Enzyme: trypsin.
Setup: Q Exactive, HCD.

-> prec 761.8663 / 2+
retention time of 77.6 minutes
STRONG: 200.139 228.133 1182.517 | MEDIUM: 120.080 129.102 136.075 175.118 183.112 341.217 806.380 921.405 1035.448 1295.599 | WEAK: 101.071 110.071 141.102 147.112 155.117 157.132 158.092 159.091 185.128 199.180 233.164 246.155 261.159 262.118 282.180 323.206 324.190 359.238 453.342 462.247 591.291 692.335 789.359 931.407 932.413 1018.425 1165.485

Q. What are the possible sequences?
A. NLLFNDNTECLAR, very strong, 99%

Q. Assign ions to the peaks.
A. 120.08 is imm F, 157.13 is internal LA-CO, 158.09 is y1-NH3, 175.12 is y1, 185.13 is internal LA, 200.14 is a2, 228.13 is b2, 233.16 is internal LF-CO, 246.16 is y2, 261.16 is internal LF, 262.12 is internal FN, 323.21 is b3-H2O, 324.19 is b3-NH3, 341.22 is b3, 359.24 is y3, 462.25 is y4, 591.29 is y5, 692.34 is y6, 789.36 is y7-NH3, 806.38 is y7, 921.41 is y8, 1018.43 is y9-NH3, 1035.45 is y9, 1165.49 is y10-NH3, 1182.52 is y10, 1295.60 is y11

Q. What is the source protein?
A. Lactotransferrin (LTF, P02788, Homo sapiens), residues 659 to 671.

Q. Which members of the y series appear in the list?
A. y1, y2, y3, y4, y5, y6, y7, y8, y9, y10 and y11.